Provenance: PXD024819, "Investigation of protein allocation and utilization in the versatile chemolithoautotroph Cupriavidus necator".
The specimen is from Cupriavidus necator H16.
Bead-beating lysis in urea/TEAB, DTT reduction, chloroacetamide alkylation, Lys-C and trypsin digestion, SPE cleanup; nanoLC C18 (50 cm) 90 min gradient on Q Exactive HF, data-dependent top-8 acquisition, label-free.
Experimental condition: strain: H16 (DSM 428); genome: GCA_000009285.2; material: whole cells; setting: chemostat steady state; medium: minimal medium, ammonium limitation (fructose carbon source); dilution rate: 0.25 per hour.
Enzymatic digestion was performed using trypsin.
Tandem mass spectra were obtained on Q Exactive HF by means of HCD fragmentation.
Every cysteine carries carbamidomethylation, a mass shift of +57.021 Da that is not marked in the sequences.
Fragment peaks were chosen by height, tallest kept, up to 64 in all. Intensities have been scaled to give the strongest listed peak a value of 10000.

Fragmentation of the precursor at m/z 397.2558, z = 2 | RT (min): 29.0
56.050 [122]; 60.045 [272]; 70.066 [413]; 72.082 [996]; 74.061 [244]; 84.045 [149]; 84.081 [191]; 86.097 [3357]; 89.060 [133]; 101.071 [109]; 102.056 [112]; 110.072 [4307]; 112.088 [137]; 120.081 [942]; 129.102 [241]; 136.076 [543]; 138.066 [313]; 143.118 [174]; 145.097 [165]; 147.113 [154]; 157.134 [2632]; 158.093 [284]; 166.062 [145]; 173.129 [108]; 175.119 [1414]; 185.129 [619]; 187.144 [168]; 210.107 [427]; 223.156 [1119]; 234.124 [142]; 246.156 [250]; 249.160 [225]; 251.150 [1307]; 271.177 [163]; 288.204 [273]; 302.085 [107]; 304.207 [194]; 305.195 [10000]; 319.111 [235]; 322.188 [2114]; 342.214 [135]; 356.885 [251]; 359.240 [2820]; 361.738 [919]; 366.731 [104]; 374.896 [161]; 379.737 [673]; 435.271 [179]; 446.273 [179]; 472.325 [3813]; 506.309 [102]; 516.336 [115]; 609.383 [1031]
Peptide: HALIALR
Conf.: 0.85
Share of listed intensity explained: 49%
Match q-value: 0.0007
Protein: Uncharacterized ABC transporter ATP-binding protein TM_0352 (CNECB9_1950016, A0A1K0IBY2)
Protein's organism: Cupriavidus necator
Assigned peaks:
immonium L/I: 86.10
immonium H: 110.07
immonium R-NH3: 112.09
internal AL-CO: 157.13
y1-NH3: 158.09
y1: 175.12
internal AL: 185.13
y2-NH3: 271.18
y2: 288.20
b3: 322.19
y3-NH3: 342.21
y3: 359.24
b4: 435.27
y4: 472.33
b5: 506.31